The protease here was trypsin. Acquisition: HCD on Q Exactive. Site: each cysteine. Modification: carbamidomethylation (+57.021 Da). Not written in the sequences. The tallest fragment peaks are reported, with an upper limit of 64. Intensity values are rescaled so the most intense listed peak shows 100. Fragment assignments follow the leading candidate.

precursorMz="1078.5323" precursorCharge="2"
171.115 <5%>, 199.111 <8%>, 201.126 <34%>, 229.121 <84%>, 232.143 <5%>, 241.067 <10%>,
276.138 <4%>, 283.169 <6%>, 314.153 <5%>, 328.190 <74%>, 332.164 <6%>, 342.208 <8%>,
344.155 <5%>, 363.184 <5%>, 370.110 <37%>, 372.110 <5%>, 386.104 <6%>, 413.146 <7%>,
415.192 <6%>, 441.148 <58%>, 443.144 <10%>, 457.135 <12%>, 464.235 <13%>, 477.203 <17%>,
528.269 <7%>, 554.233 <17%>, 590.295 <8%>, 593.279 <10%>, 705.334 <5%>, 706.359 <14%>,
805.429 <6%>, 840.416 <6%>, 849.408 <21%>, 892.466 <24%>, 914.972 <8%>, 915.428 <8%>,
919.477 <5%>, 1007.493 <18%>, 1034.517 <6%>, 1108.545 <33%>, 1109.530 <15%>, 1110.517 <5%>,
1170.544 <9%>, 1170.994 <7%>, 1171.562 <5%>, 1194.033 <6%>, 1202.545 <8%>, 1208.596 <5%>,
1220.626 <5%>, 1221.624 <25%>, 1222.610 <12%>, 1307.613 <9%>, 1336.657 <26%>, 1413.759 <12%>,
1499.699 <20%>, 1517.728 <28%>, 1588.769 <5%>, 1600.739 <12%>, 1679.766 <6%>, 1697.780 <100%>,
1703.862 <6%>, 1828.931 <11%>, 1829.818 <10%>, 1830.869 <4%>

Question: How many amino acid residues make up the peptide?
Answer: Residues: 19.

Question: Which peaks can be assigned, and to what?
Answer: 171.115 is internal PT-CO; 199.111 is internal PT; 201.126 is a2; 229.121 is b2; 232.143 is y2; 328.190 is b3; 342.208 is internal VLE; 363.184 is y3; 464.235 is y4; 477.203 is internal PTYD; 593.279 is y5; 706.359 is y6; 805.429 is y7; 840.416 is y15-H2O(2+); 849.408 is y15(2+); 892.466 is y8; 1007.493 is y9; 1108.545 is y10; 1221.624 is y11; 1336.657 is y12; 1499.699 is y13; 1600.739 is y14

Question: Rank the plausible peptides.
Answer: DIVMPTYDLTDSVLETMGR
Confidence in the match: very strong
Next best: n/a

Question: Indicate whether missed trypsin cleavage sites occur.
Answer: It has none.

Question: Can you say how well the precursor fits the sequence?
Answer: The m/z calculates to 1078.5161, so the error is +15.0 ppm.

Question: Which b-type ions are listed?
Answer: b2 and b3.